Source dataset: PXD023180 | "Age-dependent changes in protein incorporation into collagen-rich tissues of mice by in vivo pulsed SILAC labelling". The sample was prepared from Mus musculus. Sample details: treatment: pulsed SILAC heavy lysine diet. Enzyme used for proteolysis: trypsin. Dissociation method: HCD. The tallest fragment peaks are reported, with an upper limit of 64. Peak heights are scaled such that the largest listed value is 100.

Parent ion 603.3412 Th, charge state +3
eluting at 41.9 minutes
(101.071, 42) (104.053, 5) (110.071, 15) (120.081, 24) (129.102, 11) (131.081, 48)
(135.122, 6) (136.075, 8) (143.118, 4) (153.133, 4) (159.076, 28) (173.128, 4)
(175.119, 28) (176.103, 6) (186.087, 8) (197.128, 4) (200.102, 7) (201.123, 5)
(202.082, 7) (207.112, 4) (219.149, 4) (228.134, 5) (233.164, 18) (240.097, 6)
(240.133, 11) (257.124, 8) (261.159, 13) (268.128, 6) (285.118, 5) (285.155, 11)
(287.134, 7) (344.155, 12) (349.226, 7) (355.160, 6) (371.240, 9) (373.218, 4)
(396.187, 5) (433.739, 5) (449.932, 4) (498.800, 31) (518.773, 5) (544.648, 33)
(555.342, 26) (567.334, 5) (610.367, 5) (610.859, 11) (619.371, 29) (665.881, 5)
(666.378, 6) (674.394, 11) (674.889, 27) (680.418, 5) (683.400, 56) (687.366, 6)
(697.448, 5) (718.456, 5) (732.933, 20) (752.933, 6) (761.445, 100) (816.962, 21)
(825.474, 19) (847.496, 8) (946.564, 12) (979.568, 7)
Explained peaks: y1 +R = 175.119 | y3 +PV = 371.240 | y6 +LGR = 697.448 | y6 2+ = 349.226 | y9 2+ +GLE = 498.800 | y10 2+ +L = 555.342 | y11 2+ +Q = 619.371 | y12 2+ +Q = 683.400 | y13 2+ +V = 732.933 | y14 2+ +G = 761.445 | y15 2+ +Q = 825.474 | b2 +SA = 159.076 | b3 +Q = 287.134 | b4 +G = 344.155 | y5-NH3 = 567.334 | y6-NH3 = 680.418 | y9-NH3 = 979.568 | y11-H2O 2+ = 610.367 | y11-NH3 2+ = 610.859 | y12-H2O 2+ = 674.394 | y12-NH3 2+ = 674.889 | y14-NH3 2+ = 752.933 | y15-NH3 2+ = 816.962 | a2 = 131.081 | QG internal = 186.087 | PV internal = 197.128 | AQ internal = 200.102 | VQ internal = 228.134 | QQ internal = 257.124 | QGV internal = 285.155 | Q immonium = 101.071
Rank 1: SAQGVQQLGLELGRPVR
Conf.: 99%
Lower-ranked matches: none in contention
Mods: none; Calculated mass: 1807.0064 Da; Precursor error: -2.6 ppm; Intensity explained: 69%; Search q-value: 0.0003; Protein: Collagen alpha-2(XI) chain (Col11a2, Q64739); Residues: 105-121; Taxon: Mus musculus; Stretches of unproven order: S1-A2, G9-E11, L12-R14, P15-V16